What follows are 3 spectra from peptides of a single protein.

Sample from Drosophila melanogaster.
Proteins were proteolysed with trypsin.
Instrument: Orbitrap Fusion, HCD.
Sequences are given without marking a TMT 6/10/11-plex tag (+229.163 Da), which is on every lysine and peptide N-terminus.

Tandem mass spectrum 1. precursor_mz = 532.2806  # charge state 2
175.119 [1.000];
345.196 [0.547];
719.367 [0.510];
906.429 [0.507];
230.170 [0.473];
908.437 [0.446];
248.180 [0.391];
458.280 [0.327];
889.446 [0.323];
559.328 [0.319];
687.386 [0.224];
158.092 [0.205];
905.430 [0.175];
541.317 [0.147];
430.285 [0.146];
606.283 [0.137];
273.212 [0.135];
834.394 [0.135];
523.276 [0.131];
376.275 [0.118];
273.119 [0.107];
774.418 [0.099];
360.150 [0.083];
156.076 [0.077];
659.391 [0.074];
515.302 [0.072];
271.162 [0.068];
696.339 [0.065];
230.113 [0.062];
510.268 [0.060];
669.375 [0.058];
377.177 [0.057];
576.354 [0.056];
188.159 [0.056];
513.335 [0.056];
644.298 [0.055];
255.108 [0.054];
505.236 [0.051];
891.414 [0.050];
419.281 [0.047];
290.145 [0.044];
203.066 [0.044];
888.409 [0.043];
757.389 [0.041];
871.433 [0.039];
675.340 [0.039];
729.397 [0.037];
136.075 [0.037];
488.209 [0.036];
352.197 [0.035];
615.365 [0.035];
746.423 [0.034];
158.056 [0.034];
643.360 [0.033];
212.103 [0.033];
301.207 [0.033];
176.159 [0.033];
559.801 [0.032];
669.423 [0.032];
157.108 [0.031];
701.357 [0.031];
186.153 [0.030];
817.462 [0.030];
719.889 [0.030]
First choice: DITQSDR (0.99)
Assignments: 175.119 -> y1; 290.145 -> y2; 377.177 -> y3; 505.236 -> y4; 606.283 -> y5; 719.367 -> y6; 345.196 -> b1; 458.280 -> b2; 559.328 -> b3; 687.386 -> b4; 774.418 -> b5; 889.446 -> b6; 157.108 -> y1-H2O; 158.092 -> y1-NH3; 273.119 -> y2-NH3; 360.150 -> y3-NH3; 488.209 -> y4-NH3; 701.357 -> y6-H2O; 541.317 -> b3-H2O; 669.375 -> b4-H2O; 757.389 -> b5-NH3; 871.433 -> b6-H2O; 430.285 -> a2; 659.391 -> a4; 746.423 -> a5; 523.276 -> precursor-H2O^2+; 203.066 -> int. SD; 212.103 -> int. TQ-H2O; 230.113 -> int. TQ; 230.170 -> cleaved tag

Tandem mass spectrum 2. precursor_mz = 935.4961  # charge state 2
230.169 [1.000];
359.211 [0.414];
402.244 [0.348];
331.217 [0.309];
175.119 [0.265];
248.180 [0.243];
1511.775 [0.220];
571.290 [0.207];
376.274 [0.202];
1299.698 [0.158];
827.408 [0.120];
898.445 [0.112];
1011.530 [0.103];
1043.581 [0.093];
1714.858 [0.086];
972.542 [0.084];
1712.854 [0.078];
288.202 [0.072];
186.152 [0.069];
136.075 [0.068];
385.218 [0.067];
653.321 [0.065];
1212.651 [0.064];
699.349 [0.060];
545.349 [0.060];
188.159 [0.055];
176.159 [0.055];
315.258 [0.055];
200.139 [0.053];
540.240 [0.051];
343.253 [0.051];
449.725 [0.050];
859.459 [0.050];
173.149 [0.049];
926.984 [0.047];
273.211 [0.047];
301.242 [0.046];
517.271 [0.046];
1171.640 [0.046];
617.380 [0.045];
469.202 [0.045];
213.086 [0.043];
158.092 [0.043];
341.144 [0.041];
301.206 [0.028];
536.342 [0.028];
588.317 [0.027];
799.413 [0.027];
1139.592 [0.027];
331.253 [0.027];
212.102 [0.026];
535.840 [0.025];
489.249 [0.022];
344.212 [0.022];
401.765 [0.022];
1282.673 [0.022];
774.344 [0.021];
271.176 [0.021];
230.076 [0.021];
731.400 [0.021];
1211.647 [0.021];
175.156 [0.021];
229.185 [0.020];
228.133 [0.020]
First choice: EPDQQALQTLDNIR (0.99)
Assignments: 175.119 -> y1; 288.202 -> y2; 402.244 -> y3; 517.271 -> y4; 731.400 -> y6; 859.459 -> y7; 972.542 -> y8; 1043.581 -> y9; 1171.640 -> y10; 1299.698 -> y11; 1511.775 -> y13; 359.211 -> b1; 571.290 -> b3; 699.349 -> b4; 827.408 -> b5; 898.445 -> b6; 1011.530 -> b7; 1139.592 -> b8; 158.092 -> y1-NH3; 271.176 -> y2-NH3; 385.218 -> y3-NH3; 1282.673 -> y11-NH3; 331.217 -> a1; 799.413 -> a5; 926.984 -> precursor-NH3^2+; 200.139 -> int. NI-CO; 213.086 -> int. PD; 228.133 -> int. NI; 230.076 -> int. DN; 341.144 -> int. PDQ; 469.202 -> int. PDQQ; 540.240 -> int. PDQQA; 653.321 -> int. PDQQAL; 230.169 -> cleaved tag

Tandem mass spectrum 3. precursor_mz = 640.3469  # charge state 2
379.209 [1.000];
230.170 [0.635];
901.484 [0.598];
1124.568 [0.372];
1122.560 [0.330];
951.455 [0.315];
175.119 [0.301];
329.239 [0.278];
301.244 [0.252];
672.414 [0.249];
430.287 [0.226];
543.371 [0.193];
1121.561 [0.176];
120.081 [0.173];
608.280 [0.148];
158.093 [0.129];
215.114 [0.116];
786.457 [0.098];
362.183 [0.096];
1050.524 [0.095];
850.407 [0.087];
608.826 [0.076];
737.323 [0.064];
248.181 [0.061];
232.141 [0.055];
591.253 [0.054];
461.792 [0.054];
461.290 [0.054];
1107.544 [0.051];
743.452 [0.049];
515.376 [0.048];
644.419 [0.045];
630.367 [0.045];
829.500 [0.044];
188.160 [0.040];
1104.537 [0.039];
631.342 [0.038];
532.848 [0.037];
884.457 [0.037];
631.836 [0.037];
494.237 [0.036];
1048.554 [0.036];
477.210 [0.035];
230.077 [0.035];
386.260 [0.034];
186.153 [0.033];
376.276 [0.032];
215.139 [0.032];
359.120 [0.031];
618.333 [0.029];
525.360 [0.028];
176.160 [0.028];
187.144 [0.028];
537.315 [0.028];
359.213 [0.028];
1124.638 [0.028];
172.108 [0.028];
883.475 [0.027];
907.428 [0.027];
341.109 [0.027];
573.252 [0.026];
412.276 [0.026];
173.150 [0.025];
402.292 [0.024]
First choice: VTLENDFGR (0.99)
Assignments: 175.119 -> y1; 232.141 -> y2; 379.209 -> y3; 494.237 -> y4; 608.280 -> y5; 737.323 -> y6; 850.407 -> y7; 951.455 -> y8; 329.239 -> b1; 430.287 -> b2; 543.371 -> b3; 672.414 -> b4; 786.457 -> b5; 901.484 -> b6; 1048.554 -> b7; 158.093 -> y1-NH3; 215.114 -> y2-NH3; 362.183 -> y3-NH3; 477.210 -> y4-NH3; 591.253 -> y5-NH3; 412.276 -> b2-H2O; 525.360 -> b3-H2O; 883.475 -> b6-H2O; 884.457 -> b6-NH3; 301.244 -> a1; 402.292 -> a2; 515.376 -> a3; 644.419 -> a4; 631.342 -> precursor-H2O^2+; 631.836 -> precursor-NH3^2+; 187.144 -> int. TL-CO; 215.139 -> int. TL; 230.077 -> int. ND; 341.109 -> int. END-H2O; 359.120 -> int. END; 120.081 -> imm F; 230.170 -> cleaved tag

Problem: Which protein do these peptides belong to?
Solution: Stretchin-Mlck, isoform U (Strn-Mlck, A0A0B4KG35).